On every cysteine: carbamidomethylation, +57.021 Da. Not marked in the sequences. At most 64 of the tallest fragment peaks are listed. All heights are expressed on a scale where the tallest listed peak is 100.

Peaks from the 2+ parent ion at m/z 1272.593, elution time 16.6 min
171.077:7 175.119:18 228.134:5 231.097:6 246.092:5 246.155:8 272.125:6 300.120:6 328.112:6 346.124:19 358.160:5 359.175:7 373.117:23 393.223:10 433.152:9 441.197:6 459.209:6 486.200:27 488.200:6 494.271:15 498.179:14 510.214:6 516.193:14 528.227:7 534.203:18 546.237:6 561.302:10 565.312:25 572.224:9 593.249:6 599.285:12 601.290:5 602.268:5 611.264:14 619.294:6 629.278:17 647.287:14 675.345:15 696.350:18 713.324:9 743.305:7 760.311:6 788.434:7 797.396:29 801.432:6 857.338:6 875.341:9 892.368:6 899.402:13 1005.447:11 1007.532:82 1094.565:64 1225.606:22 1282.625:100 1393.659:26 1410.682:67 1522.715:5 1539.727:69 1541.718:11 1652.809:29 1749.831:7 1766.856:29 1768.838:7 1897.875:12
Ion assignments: 171.077 is b2-H2O+, 175.119 is y1+, 228.134 is internal NL, 231.097 is internal TE, 246.092 is internal MN, 246.155 is y2+, 272.125 is b3-H2O+, 328.112 is internal TED-H2O, 346.124 is internal TED, 358.160 is internal EDL, 359.175 is internal LMN, 393.223 is y3+, 433.152 is internal STED, 459.209 is internal TEDL, 494.271 is y4+, 516.193 is b5-H2O+, 534.203 is b5+, 565.312 is y5+, 619.294 is a6+, 629.278 is b6-H2O+, 647.287 is b6+, 696.350 is y6+, 760.311 is b7-H2O+, 797.396 is y7+, 875.341 is b8-NH3+, 892.368 is b8+, 1005.447 is b9+, 1007.532 is y9+, 1094.565 is y10+, 1225.606 is y11+, 1282.625 is y12+, 1393.659 is y13-NH3+, 1410.682 is y13+, 1539.727 is y14+, 1652.809 is y15+, 1749.831 is y16-NH3+, 1766.856 is y16+
Candidate: TSTEDLMNLEQGMSPITMATFAR
Conf.: 99%
Chemical formula: C106H174N28O38S3 | Intensity explained: 75% | Stretches of unproven order: T1-D5, P15-I16

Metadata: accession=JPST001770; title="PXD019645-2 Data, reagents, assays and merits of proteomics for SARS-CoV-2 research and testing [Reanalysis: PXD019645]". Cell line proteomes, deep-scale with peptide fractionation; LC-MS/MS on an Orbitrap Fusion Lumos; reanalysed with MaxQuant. Digested with trypsin. These spectra were measured on Orbitrap Fusion Lumos.